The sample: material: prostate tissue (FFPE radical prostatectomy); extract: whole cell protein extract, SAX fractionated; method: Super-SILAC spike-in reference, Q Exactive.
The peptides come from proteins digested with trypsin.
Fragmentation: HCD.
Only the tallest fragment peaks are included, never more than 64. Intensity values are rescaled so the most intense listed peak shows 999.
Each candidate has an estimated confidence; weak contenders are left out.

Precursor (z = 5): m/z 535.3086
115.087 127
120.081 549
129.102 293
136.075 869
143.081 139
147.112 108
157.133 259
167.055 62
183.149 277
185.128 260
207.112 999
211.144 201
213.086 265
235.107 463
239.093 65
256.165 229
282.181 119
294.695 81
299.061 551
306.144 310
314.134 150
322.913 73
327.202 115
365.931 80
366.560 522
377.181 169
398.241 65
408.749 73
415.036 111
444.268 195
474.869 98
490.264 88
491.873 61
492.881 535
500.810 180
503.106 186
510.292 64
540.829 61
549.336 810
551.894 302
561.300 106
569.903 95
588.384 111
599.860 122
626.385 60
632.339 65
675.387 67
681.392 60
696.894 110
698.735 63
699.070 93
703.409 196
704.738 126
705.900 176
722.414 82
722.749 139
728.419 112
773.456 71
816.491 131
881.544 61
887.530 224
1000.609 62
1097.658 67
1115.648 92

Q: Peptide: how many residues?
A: It contains 25 residues.

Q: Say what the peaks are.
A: 147.112 is y(1) +K, 588.384 is y(5), 294.695 is y(5)^2, 703.409 is y(6) +D, 816.491 is y(7) +L, 408.749 is y(7)^2, 887.530 is y(8) +A, 444.268 is y(8)^2, 1000.609 is y(9) +L, 500.810 is y(9)^2, 1097.658 is y(10) +P, 549.336 is y(10)^2, 366.560 is y(10)^3, 599.860 is y(11)^2 +T, 705.900 is y(13)^2 +PD, 704.738 is y(19)^3, 728.419 is y(20)^3 +A, 235.107 is b(2) +AY, 306.144 is b(3) +A, 377.181 is b(4) +A, 490.264 is b(5) +L, 561.300 is b(6) +A, 632.339 is b(7) +A, 1115.648 is b(11), 129.102 is y(1)-18, 696.894 is y(13)-18^2, 207.112 is a(2), 115.087 is int AA-28, 143.081 is int AA, 157.133 is int AL-28, 183.149 is int PL-28, 185.128 is int AL, 211.144 is int PL, 213.086 is int PD, 256.165 is int AAL, 282.181 is int PLA, 314.134 is int PDT, 327.202 is int AALA, 510.292 is int PLALD, 120.081 is immonium F, 136.075 is immonium Y

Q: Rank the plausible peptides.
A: AYAALAALEKLFPDTPLALDANKKK
Confidence in the match: 0.99